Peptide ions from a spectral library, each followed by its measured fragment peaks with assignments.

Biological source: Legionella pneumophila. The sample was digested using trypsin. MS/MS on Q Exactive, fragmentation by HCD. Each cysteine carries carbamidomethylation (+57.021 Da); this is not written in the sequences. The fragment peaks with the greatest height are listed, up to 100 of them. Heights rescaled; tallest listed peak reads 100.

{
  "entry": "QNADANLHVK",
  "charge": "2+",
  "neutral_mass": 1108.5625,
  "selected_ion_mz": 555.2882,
  "m_z": [101.0713,110.0715,128.0818,129.0659,129.1023,130.0863,136.0756,141.0658,145.0607,147.1127,158.0923,159.0764,181.0607,186.0873,187.0712,197.1031,198.0872,208.0715,209.0556,209.1395,213.8462,225.0981,226.0820,228.1707,237.1345,243.1085,246.1810,251.1500,252.0976,269.1242,280.0926,296.1351,297.1190,301.1138,302.3591,302.3702,314.1453,323.1348,341.2054,349.1139,350.2183,365.1923,365.2290,366.1400,367.1247,383.2396,384.1508,394.1353,395.1192,398.7186,409.6982,411.1617,412.1459,415.1823,420.1511,423.6957,434.2375,436.2294,464.2618,473.2309,483.1834,496.3236,507.3035,523.2621,535.2982,537.2788,537.7690,538.2614,546.2829,547.2764,551.2568,552.2040,593.3404,594.2990,596.2419,597.2242,610.3668,622.2936,650.3249,664.3769,681.3331,681.4039,692.2974,709.3261,710.3095,721.3625,778.4216,779.4017,796.4309,818.3873,819.3740,829.3597,830.3428,846.3843,847.3681,867.4680,946.4393,964.4829,981.5118,992.4777],
  "rel": [34,79,6,5,28,30,8,8,5,55,6,8,29,8,12,12,33,5,9,9,18,34,86,9,30,27,58,7,14,21,6,12,41,7,9,5,13,5,7,31,7,7,5,13,5,67,6,7,13,6,22,18,39,5,5,49,8,14,6,10,13,29,6,8,20,5,12,7,100,12,15,4,9,5,14,9,45,15,15,7,9,89,6,48,12,16,8,6,77,5,7,5,4,19,15,86,5,6,19,10],
  "annotation": ["a1","immonium H","","","y1-H2O","y1-NH3","","","","y1","int NA-CO","int AD-CO","","int NA","int AD","","","","","int HV-CO","","b2-H2O","b2-NH3","y2-H2O","int HV","b2","y2","int LH","","","","b3-H2O","b3-NH3","int NAD","","","b3","","y6++","","int LHV","int NLH","y3-H2O","","","y3","","","","y7++","","b4-H2O","b4-NH3","","","b8-H2O++","y8++","int ANLH","int NLHV","b9-H2O++","b5-NH3","y4","","","","","","","p-H2O++","","","","y5-NH3","","b6-H2O","b6-NH3","y5","","","y6-NH3","","y6","","b7-H2O","b7-NH3","","y7-H2O","y7-NH3","y7","","","","","b8-H2O","b8-NH3","y8","b9-NH3","y9-NH3","y9",""]
}
Conf.: 0.99

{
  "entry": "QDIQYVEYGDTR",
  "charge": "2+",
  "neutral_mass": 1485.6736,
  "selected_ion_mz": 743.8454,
  "m_z": [101.0716,111.3822,129.0662,129.1027,131.1183,136.0760,155.0819,175.1193,181.0611,182.0816,197.1288,198.0878,199.0718,201.1238,215.1397,216.0984,225.1239,226.0826,227.0666,229.1188,235.1443,240.0983,242.1504,243.1347,244.0933,247.1083,259.1405,263.1392,264.1347,276.1671,292.1296,293.1137,294.1453,302.3647,311.1720,312.1558,322.1402,329.1826,335.1357,339.1669,340.1509,356.1930,357.1774,357.2130,358.1624,367.1255,374.1711,374.2038,376.1721,385.1723,391.1960,392.1821,405.2141,439.2314,440.2149,448.2159,450.1992,467.2259,468.2100,485.2362,503.2132,515.2543,518.1888,520.2408,535.2162,556.7550,562.3040,586.2520,594.2534,602.2951,603.2775,611.2798,620.3068,630.2901,631.2728,648.3000,675.3876,722.3118,726.3276,729.3583,730.3391,734.8406,740.3226,747.3695,774.4579,839.3911,858.4012,969.5750,970.5782,971.5807,984.4431,1002.4549,1112.5035,1113.4882,1130.5137,1193.5137,1243.5986,1243.6769,1244.6781,1358.6259],
  "rel": [16,3,2,2,6,4,2,7,4,2,2,7,2,3,2,7,4,21,10,4,2,2,20,2,50,2,2,2,3,100,5,2,6,5,3,20,1,4,3,12,22,3,37,3,1,2,2,3,2,2,4,2,2,2,3,16,2,13,27,8,2,2,2,3,2,5,2,3,2,2,3,33,1,7,14,4,2,5,3,2,2,24,54,1,2,59,2,3,6,8,2,76,5,13,37,8,18,2,5,5],
  "annotation": ["a1","","","","","immonium Y","","y1","","","","","","int DI-CO","","a2","","b2-H2O","b2-NH3","int DI","int YV-CO","","int IQ","","b2","","y2-NH3","int YV","int QY-CO","y2","int QY","int EY","","","","","","a3","","b3-H2O","b3-NH3","","b3","","","","y3-NH3","","","","y3","int YVE","int IQY","","","y4","","b4-H2O","b4-NH3","b4","","","","int DIQY","","y9-H2O++","","","y5-NH3","","","y5","a5","b5-H2O","b5-NH3","b5","","y6-H2O","","b6-H2O","b6-NH3","p-H2O++","y6","b6","","y7","b7-H2O","","","","y8-H2O","y8","y9-H2O","y9-NH3","y9","b10-H2O","y10","","","y11"]
}
Conf.: 0.99

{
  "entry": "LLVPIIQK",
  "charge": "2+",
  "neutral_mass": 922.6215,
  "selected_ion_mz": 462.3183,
  "m_z": [101.0713,110.0716,116.0709,120.0809,129.1023,130.0862,131.1179,136.0757,141.1022,147.1128,158.1175,169.0860,169.1334,182.0812,183.1492,185.1648,187.1440,188.0704,197.1283,199.1804,205.0971,211.1440,215.1389,225.1232,226.1184,227.1752,229.1545,239.1023,239.1501,240.1341,242.1497,257.1604,258.1447,269.0813,275.1710,281.2223,282.6149,288.6149,297.6201,299.6995,302.3574,302.3687,310.2123,313.1228,319.1413,319.6513,324.2279,325.1410,326.2438,337.6515,340.1400,341.2546,346.6565,349.2335,359.0279,365.1543,367.6676,373.6676,382.6727,387.6665,388.2549,395.3010,396.1325,396.1715,396.6702,400.6724,403.1859,405.1774,409.1858,409.6772,418.1912,423.2960,424.1272,424.2921,430.2082,431.2117,439.2148,444.6992,452.2864,456.2925,470.2973,501.3393,512.1898,551.3548,552.1854,580.3813,594.2338,598.3920,637.2755,662.2899,664.2745,665.2709,679.4499,682.2869,697.4606,707.3783,708.3813,792.3334,810.3480,810.5448],
  "rel": [2,1,2,5,7,2,5,3,1,4,2,1,3,2,11,8,9,2,4,83,1,16,1,3,2,100,16,1,1,3,11,6,10,2,15,2,1,1,9,17,3,5,5,7,2,9,9,5,3,2,3,2,9,4,2,3,2,2,7,2,26,2,3,1,3,5,4,3,9,2,27,4,4,1,2,5,2,1,10,2,3,5,1,5,2,2,2,87,2,4,3,6,2,1,38,1,2,2,2,6],
  "annotation": ["immonium Q","","","","y1-H2O","y1-NH3","","","","y1","","","int VP-CO","","int PI-CO","","","","int VP","a2","","int PI","","","","b2","","","","","int IQ","y2-H2O","y2-NH3","","y2","","","","","y5++","","","int LVP","","","","int PII","","b3","","","","","y6++","","","","","","","y3","a4","","","","","","","","","","b4","","","","","","","int PIIQ","","","y4","","","","","","y5","","","","","","","y6","","","","","y7"]
}
Conf.: 0.99

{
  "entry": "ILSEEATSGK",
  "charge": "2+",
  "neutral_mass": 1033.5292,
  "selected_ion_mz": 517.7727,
  "m_z": [129.1024,130.0863,147.1127,159.0764,173.0918,173.1286,175.0865,189.0870,199.0713,199.1804,201.1232,204.1343,212.1028,214.9114,217.0818,227.1752,230.1132,242.1135,270.1081,284.1238,291.1660,302.3669,313.1502,314.2069,345.1407,346.1241,392.2134,410.1665,417.1607,428.1781,452.2252,463.2507,466.2222,499.2133,500.1979,508.7661,572.2420,574.2829,587.2305,592.2933,703.3259,721.3365,772.3472,774.3159,790.3577,808.3681,818.3525,903.4415,921.4521],
  "rel": [4,2,3,2,1,1,4,2,1,73,3,3,2,2,4,27,1,1,1,1,12,2,1,2,2,3,9,1,2,2,2,9,1,2,1,2,4,3,2,11,2,9,1,3,6,100,3,4,22],
  "annotation": ["y1-H2O","y1-NH3","y1","","int AT","int LS-CO","","int TS","int SE-H2O","a2","int LS","y2","","","int SE","b2","","","","","y3","","","b3","","int SEE","y4","","int SEEA","","y9-H2O++","y5","","","","p-H2O++","","y6-H2O","","y6","y7-H2O","y7","","","y8-H2O","y8","","y9-H2O","y9"]
}
Conf.: 0.99

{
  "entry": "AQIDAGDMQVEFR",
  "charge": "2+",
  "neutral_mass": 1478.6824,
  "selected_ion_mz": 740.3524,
  "m_z": [101.0713,110.0603,120.0810,126.0551,129.0660,129.1023,129.7212,136.0757,138.0550,144.0656,152.0706,155.0815,159.0918,166.0499,166.0863,168.0655,171.0650,172.1079,175.1189,177.1022,183.0764,186.0761,187.0714,188.0704,200.1029,201.1233,204.0867,205.0971,213.1364,213.1479,214.1550,221.0918,221.1285,226.1185,229.1182,240.0862,244.0927,244.1292,246.0973,249.1232,258.1083,265.1180,268.1655,272.1603,280.1291,281.1129,293.1128,296.1602,298.1396,300.1075,300.1551,302.3607,313.1868,314.1707,316.1501,318.1183,322.1871,334.1603,335.1386,340.1501,345.1769,355.1609,357.1767,358.1606,359.1447,368.1602,373.1715,376.1711,386.1664,392.1812,411.1870,418.1818,419.1559,428.2139,451.2299,454.2291,490.2290,491.2133,499.2502,508.2397,518.2243,536.2358,550.2982,581.3173,584.2916,673.3032,678.3573,686.3726,715.3140,734.2990,752.3080,809.3974,833.4407,924.4243,981.4458,1052.4832,1149.5001,1150.4901,1167.5100,1280.5936],
  "rel": [3,10,4,14,2,2,2,6,59,4,5,2,2,5,2,10,2,4,7,6,30,8,3,2,100,3,8,8,6,2,2,3,2,9,11,2,2,3,2,2,2,2,2,2,3,2,3,3,3,5,5,5,7,3,8,4,14,4,2,6,2,3,2,22,2,16,8,21,3,2,4,4,3,4,9,2,3,4,2,4,4,4,9,2,2,4,8,3,7,2,2,24,2,9,40,34,2,3,53,36],
  "annotation": ["immonium Q","","immonium F","","int AG","","","","","","","","","","","","","a2","y1","","b2-NH3","","int DA","","b2","int ID-CO","","","","","","","","","int ID","","int DAG","","","","","","","","","","","b3-NH3","","","int IDA","","b3","","","","y2","","","","","","int QID","","","","","","","","b4-NH3","","","b4","y3","","","","b5","","","","y4","","","","y5","","","","","y6","","y7","y8","y9","y10-H2O","y10-NH3","y10","y11"]
}
Conf.: 0.99